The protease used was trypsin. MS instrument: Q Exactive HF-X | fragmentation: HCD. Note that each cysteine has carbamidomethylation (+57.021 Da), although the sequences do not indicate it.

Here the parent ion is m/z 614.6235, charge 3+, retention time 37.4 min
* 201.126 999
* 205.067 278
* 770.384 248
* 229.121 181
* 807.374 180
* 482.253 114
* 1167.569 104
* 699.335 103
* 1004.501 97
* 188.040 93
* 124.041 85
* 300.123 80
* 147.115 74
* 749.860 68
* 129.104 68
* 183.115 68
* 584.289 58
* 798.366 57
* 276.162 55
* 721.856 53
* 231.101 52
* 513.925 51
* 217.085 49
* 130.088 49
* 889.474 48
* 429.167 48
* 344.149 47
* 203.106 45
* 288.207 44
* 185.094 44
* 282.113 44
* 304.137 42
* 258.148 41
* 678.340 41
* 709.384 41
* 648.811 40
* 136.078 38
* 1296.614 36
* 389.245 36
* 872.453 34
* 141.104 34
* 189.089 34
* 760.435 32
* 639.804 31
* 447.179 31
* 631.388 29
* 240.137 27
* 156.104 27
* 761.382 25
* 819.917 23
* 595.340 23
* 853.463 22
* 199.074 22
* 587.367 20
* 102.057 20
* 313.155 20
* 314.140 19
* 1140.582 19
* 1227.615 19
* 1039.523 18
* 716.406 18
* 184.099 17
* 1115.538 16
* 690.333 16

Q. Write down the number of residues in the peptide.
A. 15 residues.

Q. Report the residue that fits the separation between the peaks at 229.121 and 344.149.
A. The match is aspartate (D): gap 115.028, residue mass 115.027.

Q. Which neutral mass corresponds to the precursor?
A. 1840.849 Da, obtained as 3 × (m/z − 1.00728).

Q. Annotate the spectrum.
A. [(147.12, "y1"), (276.16, "y2"), (389.25, "y3"), (631.39, "y5"), (760.44, "y6"), (889.47, "y7"), (1004.50, "y8"), (1167.57, "y9"), (584.29, "y9²⁺"), (1296.61, "y10"), (648.81, "y10²⁺"), (699.34, "y11²⁺"), (749.86, "y12²⁺"), (807.37, "y13²⁺"), (229.12, "b2"), (344.15, "b3"), (129.10, "y1-H2O"), (130.09, "y1-NH3"), (258.15, "y2-H2O"), (872.45, "y7-NH3"), (639.80, "y10-H2O²⁺"), (690.33, "y11-H2O²⁺"), (798.37, "y13-H2O²⁺"), (201.13, "a2"), (185.09, "internal TT-H2O"), (189.09, "internal DT-CO"), (199.07, "internal DT-H2O"), (203.11, "internal TT"), (217.09, "internal DT"), (231.10, "internal TE"), (447.18, "internal DTTE"), (102.06, "imm(E)"), (136.08, "imm(Y)")]

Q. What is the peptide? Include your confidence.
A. DLDTTEYDEENKIEK, 0.99
Likely co-fragmented peptide: GM[+15.9949]VPSGASTGEHEAVELR/3 at m/z 614.97, with b2 205.07, y2 288.21, b3 304.14, y6 716.41, y7 853.46, y10 1140.58, y11 1227.62